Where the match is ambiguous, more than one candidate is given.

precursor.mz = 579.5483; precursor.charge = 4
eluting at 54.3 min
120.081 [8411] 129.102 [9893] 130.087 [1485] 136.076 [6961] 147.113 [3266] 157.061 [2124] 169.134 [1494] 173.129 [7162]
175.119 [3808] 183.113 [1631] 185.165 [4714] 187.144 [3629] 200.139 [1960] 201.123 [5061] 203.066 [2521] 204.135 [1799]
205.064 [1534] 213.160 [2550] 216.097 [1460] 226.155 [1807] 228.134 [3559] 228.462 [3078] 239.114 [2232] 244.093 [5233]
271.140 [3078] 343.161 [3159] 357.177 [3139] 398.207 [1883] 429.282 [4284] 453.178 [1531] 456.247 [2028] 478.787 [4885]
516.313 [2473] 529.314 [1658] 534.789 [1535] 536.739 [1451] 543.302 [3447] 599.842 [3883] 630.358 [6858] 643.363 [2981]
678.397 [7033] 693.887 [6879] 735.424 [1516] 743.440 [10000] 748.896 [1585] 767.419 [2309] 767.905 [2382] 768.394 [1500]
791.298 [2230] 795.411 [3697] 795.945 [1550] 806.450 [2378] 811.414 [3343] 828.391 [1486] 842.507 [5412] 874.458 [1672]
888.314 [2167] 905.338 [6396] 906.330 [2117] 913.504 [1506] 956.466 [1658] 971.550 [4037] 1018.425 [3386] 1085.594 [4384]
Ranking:
  SDSKEDENLVINEVINSPKGK 99%
Chemical formula: C97H163N27O38 | Calculated mass: 2314.1652 Da | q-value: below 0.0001 | Protein's organism: Homo sapiens | Order not shown by the fragments: S1-D2, S3-E7, P18-K19
Peaks accounted for: y1-18 (129.102), y1-17 (130.087), y1 (147.113), b2 (203.066), y2 (204.135), internal-NEV (343.161), internal-ENL (357.177), y4 (429.282), b8^2+ (453.178), internal-ENLV (456.247), y5 (516.313), y10-17^2+ (534.789), y10^2+ (543.302), y11^2+ (599.842), y6 (630.358), y7 (743.440), b7 (791.298), y8 (842.507), b8-17 (888.314), b8 (905.338), y9 (971.550), b9 (1018.425), y10 (1085.594)

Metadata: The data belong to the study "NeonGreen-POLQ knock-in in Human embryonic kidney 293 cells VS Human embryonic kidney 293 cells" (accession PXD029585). The sample was sourced from Homo sapiens. Recorded for this sample: strain: HEK-293T; material: nuclear extract; extract: mNeonGreen-Trap immunoprecipitation. Digestion of the proteins employed trypsin. Instrument: Orbitrap Exploris 480; fragmentation: HCD.